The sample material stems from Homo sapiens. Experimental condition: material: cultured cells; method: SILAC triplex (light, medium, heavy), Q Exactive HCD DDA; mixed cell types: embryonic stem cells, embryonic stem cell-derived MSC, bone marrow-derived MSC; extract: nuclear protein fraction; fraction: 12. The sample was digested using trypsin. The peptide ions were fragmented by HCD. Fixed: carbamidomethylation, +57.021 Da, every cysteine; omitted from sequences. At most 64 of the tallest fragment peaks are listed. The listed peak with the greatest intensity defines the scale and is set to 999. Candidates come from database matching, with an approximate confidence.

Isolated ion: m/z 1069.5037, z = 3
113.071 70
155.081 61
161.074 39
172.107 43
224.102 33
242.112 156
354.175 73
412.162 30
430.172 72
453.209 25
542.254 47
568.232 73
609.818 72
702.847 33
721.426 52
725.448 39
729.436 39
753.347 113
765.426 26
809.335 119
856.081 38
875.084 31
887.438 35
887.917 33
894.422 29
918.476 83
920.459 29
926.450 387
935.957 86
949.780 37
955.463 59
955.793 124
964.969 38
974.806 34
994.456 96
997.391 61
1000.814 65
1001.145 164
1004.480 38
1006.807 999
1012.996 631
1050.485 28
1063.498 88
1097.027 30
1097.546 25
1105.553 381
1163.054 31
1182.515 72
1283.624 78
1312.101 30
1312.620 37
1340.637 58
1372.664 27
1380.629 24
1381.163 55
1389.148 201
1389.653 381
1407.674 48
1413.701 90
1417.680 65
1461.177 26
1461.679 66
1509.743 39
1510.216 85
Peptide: GMPGSPGGPGSDGKPGPPGSQGESGRPGPPGPSGPR
Match probability: 0.90
Calculated monoisotopic mass: 3205.4959 Da
Share of listed intensity explained: 63%
Backbone bonds with an ion: 13 of 35
Protein's organism: Homo sapiens
Fragment assignments: 1006.807: y34+++; 1012.996: y22++; 1389.653: y31++ M+1; 1105.553: y24++; 1389.148: y31++; 242.112: int PGS; 1063.498: precursor-H2O+++; 935.957: y20++; 918.476: y10; 1283.624: y28++; 1182.515: b14; 609.818: y13++; 430.172: b5; 1461.679: y33++ M+1; 997.391: b12; 955.463: y21-H2O++; 1340.637: y30++; 542.254: int PGSDGK; 1509.743: y34++; 161.074: a2; 1004.480: y22-NH3++; 887.438: y19++; 224.102: int PGS-H2O; 702.847: y15++; 1163.054: y25++; 412.162: b5-H2O; 1097.027: y24-NH3++; 1461.177: y33++; 453.209: int PGSPGG